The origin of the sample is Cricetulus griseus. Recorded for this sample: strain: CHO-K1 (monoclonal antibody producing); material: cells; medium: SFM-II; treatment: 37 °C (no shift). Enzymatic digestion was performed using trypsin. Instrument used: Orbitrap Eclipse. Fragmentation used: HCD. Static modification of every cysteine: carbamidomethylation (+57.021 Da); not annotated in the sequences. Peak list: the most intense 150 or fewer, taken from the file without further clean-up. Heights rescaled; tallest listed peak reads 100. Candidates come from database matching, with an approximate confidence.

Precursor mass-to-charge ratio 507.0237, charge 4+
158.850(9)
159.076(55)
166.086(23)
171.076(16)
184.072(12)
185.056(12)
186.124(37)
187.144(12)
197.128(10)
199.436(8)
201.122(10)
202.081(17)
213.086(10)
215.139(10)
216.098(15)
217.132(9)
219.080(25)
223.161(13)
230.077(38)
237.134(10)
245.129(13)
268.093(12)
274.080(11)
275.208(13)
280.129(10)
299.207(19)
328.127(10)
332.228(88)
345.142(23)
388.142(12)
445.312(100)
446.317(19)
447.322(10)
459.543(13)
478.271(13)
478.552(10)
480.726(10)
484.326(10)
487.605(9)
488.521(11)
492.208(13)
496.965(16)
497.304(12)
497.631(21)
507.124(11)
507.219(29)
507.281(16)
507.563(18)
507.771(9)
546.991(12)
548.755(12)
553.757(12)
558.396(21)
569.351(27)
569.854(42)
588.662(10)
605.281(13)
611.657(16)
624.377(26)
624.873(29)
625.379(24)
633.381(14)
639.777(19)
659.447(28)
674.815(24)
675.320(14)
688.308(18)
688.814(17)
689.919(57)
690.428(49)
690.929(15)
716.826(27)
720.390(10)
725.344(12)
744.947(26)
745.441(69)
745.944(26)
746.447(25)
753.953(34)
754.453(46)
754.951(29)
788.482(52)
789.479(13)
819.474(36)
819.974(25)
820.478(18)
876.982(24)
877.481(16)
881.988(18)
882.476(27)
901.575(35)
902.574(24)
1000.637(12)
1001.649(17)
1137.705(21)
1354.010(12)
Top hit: GTNDMQLQHVIETLIGKK - 0.99
Formula: C87H149N25O28S; Calculated monoisotopic mass: 2024.0725 Da; Precursor mass error: -3.3 ppm; Bond coverage: 15 of 17; Protein match: T-complex protein 1 subunit epsilon (Cct5, G3H7K5); Organism: Cricetulus griseus; Observed mass: 2024.066 Da
Assignments:
159.076 → b2
186.124 → internal-GK
187.144 → internal-TL-CO
197.128 → internal-TL-H2O
202.081 → internal-ND-CO
215.139 → internal-TL
216.098 → internal-TN
223.161 → y4^2
230.077 → internal-ND
237.134 → internal-HV
245.129 → a3
275.208 → y2
299.207 → internal-IGK
332.228 → y3
388.142 → b4
445.312 → y4
446.317 → y4 iso1
447.322 → y4 iso2
553.757 → b10-H2O^2
558.396 → y5
569.351 → y10^2
624.377 → y11-H2O^2
624.873 → y11-NH3^2
625.379 → y11-NH3^2 iso1
633.381 → y11^2
659.447 → y6
674.815 → b12-H2O^2
675.320 → b12-H2O^2 iso1
689.919 → y12^2
725.344 → b13-H2O^2
744.947 → y13-H2O^2
745.441 → y13-NH3^2
745.944 → y13-NH3^2 iso1
746.447 → y13-NH3^2 iso2
753.953 → y13^2
754.453 → y13^2 iso1
754.951 → y13^2 iso2
788.482 → y7
789.479 → y7 iso1
819.474 → y14^2
819.974 → y14^2 iso1
820.478 → y14^2 iso2
876.982 → y15^2
877.481 → y15^2 iso1
901.575 → y8
902.574 → y8 iso1
1000.637 → y9
1137.705 → y10